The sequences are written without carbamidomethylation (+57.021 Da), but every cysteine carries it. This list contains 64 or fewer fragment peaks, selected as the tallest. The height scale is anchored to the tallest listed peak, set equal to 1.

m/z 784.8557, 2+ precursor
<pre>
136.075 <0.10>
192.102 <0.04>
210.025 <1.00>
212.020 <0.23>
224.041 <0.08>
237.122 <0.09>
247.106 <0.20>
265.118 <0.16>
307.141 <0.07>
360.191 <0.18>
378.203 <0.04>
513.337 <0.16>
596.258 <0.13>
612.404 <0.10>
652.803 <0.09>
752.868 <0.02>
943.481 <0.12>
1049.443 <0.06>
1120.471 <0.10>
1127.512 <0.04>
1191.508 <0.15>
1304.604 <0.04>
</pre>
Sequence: YTLAADM(+15.99)THEICK
Confidence: 90%
Formula: C66H105N17O23S2; Calculated mass: 1567.7011 Da; Mass error: -2.7 ppm; From protein: Thioredoxin peroxidase (tsaA, Q88NW9); Protein positions: 101-113; Organism: Pseudomonas putida; Neutral mass: 1567.697 Da
Assignments: 307.141 (y2) | 1049.443 (y8) | 1120.471 (y9) | 1191.508 (y10) | 596.258 (y10 2+) | 1304.604 (y11) | 652.803 (y11 2+) | 265.118 (b2) | 378.203 (b3) | 1127.512 (y10-CH4SO) | 247.106 (b2-H2O) | 360.191 (b3-H2O) | 237.122 (a2) | 136.075 (imm(Y))

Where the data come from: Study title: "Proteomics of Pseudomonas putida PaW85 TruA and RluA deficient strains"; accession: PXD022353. The sample was prepared from Pseudomonas putida KT2440. The sample: strain: PaW85 (KT2440 isogenic); material: whole cells; genotype: truA deletion; medium: M9 glucose + casamino acids; time: mid-log phase. Protease used: trypsin. Mass spectrometer: LTQ Orbitrap XL.